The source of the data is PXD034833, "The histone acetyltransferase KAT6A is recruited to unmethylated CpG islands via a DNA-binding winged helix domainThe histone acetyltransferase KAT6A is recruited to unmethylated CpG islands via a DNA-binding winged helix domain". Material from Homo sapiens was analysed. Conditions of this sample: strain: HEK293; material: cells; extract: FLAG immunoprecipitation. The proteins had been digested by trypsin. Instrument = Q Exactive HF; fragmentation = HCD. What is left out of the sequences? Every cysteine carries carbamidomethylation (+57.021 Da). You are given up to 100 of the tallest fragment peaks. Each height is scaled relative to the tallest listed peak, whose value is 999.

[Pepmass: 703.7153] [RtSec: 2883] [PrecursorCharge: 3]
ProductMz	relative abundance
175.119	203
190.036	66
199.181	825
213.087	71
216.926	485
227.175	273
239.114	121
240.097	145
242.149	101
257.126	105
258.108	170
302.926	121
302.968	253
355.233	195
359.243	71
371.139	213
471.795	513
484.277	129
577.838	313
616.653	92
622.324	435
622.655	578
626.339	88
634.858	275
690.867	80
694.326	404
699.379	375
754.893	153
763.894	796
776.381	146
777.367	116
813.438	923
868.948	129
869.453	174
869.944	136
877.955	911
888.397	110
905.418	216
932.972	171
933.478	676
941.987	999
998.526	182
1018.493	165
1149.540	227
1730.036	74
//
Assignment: IIQEVEENPDLRKGEIAR
Certainty: high
Modified residues: none | Molecular formula: C90H153N27O31 | Calculated monoisotopic mass: 2108.1226 Da | Error: +0.7 ppm | Matched intensity: 71% | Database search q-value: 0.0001 | From protein: Major centromere autoantigen B (CENPB, P07199) | Precursor neutral mass: 2108.124 Da
Interpreted peaks:
  175.119 y1
  199.181 a2
  213.087 internal-PD
  227.175 b2
  240.097 internal-QE-H2O
  242.149 internal-IQ
  258.108 internal-QE
  355.233 b3
  359.243 y3
  471.795 y8^2+
  484.277 b4
  577.838 y10^2+
  626.339 y11-NH3^2+
  634.858 y11^2+
  690.867 y12-NH3^2+
  699.379 y12^2+
  754.893 y13-H2O^2+
  763.894 y13^2+
  813.438 y14^2+
  868.948 y15-H2O^2+
  869.453 y15-NH3^2+
  877.955 y15^2+
  932.972 y16-H2O^2+
  933.478 y16-NH3^2+
  941.987 y16^2+
  998.526 y17^2+
  1149.540 b10-H2O